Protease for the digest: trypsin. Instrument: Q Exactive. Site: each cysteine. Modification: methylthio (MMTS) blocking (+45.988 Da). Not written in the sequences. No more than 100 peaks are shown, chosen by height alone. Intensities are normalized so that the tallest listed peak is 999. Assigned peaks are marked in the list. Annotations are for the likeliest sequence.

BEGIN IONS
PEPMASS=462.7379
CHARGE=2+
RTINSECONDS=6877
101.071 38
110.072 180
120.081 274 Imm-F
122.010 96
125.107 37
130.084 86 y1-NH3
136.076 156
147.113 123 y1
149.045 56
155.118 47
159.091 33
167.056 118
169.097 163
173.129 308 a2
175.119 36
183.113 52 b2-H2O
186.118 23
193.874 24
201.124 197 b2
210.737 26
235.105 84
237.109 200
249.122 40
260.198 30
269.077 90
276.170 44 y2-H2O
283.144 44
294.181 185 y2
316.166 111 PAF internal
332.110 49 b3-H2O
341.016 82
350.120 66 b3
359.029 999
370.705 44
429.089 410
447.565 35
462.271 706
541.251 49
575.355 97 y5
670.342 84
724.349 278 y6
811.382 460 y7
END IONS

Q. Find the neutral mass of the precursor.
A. Taking the proton mass 1.00728 off the m/z and then multiplying by 2 gives 923.461 Da.

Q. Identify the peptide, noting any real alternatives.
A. LSCLPAFK (0.99)

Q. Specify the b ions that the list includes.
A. b2 and b3.